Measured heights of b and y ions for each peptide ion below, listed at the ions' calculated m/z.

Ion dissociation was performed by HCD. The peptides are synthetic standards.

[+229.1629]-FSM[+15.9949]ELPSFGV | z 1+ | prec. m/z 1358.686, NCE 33
> [322.176, 7] (y3)
> [377.239, 31] (b1)
> [409.208, 3] (y4)
> [464.271, 31] (b2)
> [506.261, 36] (y5)
> [611.306, 12] (b3)
> [619.345, 9] (y6)
> [740.349, 100] (b4)
> [853.433, 78] (b5)
> [950.485, 3] (b6)
> [1037.517, 7] (b7)
> [1184.586, 7] (b8)
> [1241.607, 3] (b9)

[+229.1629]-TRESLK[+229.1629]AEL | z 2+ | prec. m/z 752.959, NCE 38
> [331.218, 8] (b1)
> [487.319, 16] (b2)
> [587.371, 37] (b6²⁺)
> [616.362, 12] (b3)
> [622.890, 30] (b7²⁺)
> [687.411, 100] (b8²⁺)
> [689.440, 14] (y4)
> [802.524, 4] (y5)
> [816.478, 7] (b5)
> [889.556, 17] (y6)
> [1018.598, 14] (y7)

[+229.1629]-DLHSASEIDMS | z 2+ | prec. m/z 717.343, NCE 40
> [106.050, 1] (y1)
> [237.090, 9] (y2)
> [345.197, 68] (b1)
> [377.208, 58] (b5²⁺)
> [420.724, 71] (b6²⁺)
> [458.281, 100] (b2)
> [485.246, 51] (b7²⁺)
> [541.788, 6] (b8²⁺)
> [595.340, 71] (b3)
> [599.301, 16] (b9²⁺)
> [682.372, 33] (b4)
> [753.409, 22] (b5)
> [840.441, 17] (b6)
> [969.484, 16] (b7)
> [1197.595, 4] (b9)

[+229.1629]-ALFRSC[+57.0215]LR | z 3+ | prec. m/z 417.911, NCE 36
> [175.119, 65] (y1)
> [268.136, 2] (y4²⁺)
> [288.203, 18] (y2)
> [301.207, 70] (b1)
> [346.187, 3] (y5²⁺)
> [359.234, 19] (b4²⁺)
> [402.750, 11] (b5²⁺)
> [414.291, 100] (b2)
> [419.721, 8] (y6²⁺)
> [448.234, 23] (y3)
> [476.263, 17] (y7²⁺)
> [482.765, 38] (b6²⁺)
> [535.266, 81] (y4)
> [561.360, 22] (b3)
> [691.367, 1] (y5)
> [964.524, 2] (b6)

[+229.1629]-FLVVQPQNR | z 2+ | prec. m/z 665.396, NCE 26
> [175.119, 29] (y1)
> [289.162, 6] (y2)
> [377.239, 69] (b1)
> [490.323, 54] (b2)
> [514.273, 41] (y4)
> [589.391, 65] (b3)
> [642.332, 24] (y5)
> [688.460, 51] (b4)
> [741.400, 52] (y6)
> [816.518, 100] (b5)
> [840.469, 54] (y7)
> [953.553, 70] (y8)
> [1041.629, 10] (b7)
> [1155.672, 19] (b8)

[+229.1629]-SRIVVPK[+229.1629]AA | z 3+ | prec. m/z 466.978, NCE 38
> [161.092, 9] (y2)
> [237.155, 34] (b2²⁺)
> [293.697, 8] (b3²⁺)
> [308.205, 14] (y4²⁺)
> [317.202, 2] (b1)
> [343.232, 24] (b4²⁺)
> [392.766, 20] (b5²⁺)
> [441.292, 7] (b6²⁺)
> [473.303, 4] (b2)
> [518.350, 17] (y3)
> [541.866, 12] (y8²⁺)
> [586.387, 9] (b3)
> [615.403, 100] (y4)
> [619.921, 3] (b7²⁺)
> [685.456, 8] (b4)
> [714.471, 10] (y5)
> [784.524, 14] (b5)
> [813.540, 2] (y6)
> [881.577, 1] (b6)
> [926.624, 1] (y7)

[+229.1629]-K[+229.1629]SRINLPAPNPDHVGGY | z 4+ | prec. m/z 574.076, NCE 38
> [182.081, 17] (y1)
> [239.103, 8] (y2)
> [277.525, 2] (b3³⁺)
> [294.218, 3] (b1²⁺)
> [296.124, 4] (y3)
> [353.234, 16] (b5³⁺)
> [372.669, 2] (y7²⁺)
> [390.929, 19] (b6³⁺)
> [395.193, 3] (y4)
> [415.784, 3] (b3²⁺)
> [423.280, 56] (b7³⁺)
> [446.959, 72] (b8³⁺)
> [478.217, 5] (y9²⁺)
> [479.310, 7] (b9³⁺)
> [517.324, 42] (b10³⁺)
> [529.348, 17] (b5²⁺)
> [532.251, 13] (y5)
> [549.675, 5] (b11³⁺)
> [585.890, 33] (b6²⁺)
> [588.017, 29] (b12³⁺)
> [633.704, 4] (b13³⁺)
> [634.416, 29] (b7²⁺)
> [647.278, 1] (y6)
> [669.935, 100] (b8²⁺)
> [718.461, 2] (b9²⁺)
> [744.331, 23] (y7)
> [775.483, 24] (b10²⁺)
> [858.374, 3] (y8)
> [881.522, 8] (b12²⁺)
> [955.427, 6] (y9)